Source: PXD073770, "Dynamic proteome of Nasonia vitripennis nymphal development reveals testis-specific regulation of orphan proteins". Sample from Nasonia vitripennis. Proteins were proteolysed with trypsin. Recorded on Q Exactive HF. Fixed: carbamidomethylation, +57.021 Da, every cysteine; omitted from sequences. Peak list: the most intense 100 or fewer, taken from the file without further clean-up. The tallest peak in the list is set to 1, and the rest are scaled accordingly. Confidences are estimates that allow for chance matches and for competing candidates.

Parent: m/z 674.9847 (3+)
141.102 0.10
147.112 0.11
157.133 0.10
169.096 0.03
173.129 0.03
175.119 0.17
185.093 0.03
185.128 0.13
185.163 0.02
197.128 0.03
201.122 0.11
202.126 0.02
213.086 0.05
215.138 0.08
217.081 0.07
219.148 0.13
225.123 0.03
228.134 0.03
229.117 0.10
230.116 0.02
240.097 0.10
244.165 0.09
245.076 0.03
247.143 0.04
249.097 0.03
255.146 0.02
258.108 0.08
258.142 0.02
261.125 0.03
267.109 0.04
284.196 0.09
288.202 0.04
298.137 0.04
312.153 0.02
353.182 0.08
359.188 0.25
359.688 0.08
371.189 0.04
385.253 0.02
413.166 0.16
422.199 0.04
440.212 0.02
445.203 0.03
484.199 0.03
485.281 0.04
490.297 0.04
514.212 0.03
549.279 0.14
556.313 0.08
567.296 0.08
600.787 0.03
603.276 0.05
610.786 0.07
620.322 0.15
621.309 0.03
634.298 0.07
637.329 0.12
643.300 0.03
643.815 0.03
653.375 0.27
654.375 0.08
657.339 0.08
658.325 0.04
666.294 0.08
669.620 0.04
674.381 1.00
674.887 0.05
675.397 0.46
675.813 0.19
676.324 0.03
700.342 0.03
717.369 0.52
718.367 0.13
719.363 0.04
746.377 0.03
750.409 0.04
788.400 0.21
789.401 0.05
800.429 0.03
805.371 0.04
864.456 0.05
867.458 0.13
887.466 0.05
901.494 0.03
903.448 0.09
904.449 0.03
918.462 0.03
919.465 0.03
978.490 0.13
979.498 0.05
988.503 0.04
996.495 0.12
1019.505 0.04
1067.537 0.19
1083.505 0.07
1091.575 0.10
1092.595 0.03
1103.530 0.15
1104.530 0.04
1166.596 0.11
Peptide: EIQSYTTPAEDAPAGVM[Oxidation]AR 0.99
Mods: oxidation on M17
Chemical formula: C85H135N23O32S
Backbone bonds with an ion: 9 of 18
Precursor neutral mass: 2021.932 Da
Annotation: 175.119 y1, 549.279 y5, 620.322 y6, 717.369 y7, 359.188 y7 2+, 788.400 y8, 903.448 y9, 1103.530 y11, 600.787 y12 2+, 371.189 b3, 485.281 y5-CH4SO, 653.375 y7-CH4SO, 700.342 y7-NH3, 225.123 b2-H2O, 353.182 b3-H2O, 440.212 b4-H2O, 603.276 b5-H2O, 805.371 b7-H2O, 215.138 a2, 228.134 int. AGV, 298.137 int. PAE, 413.166 int. PAED, 484.199 int. PAEDA, 359.688 y7 2+ isotope, 654.375 y7-CH4SO isotope, 718.367 y7 isotope, 789.401 y8 isotope, 904.449 y9 isotope, 1104.530 y11 isotope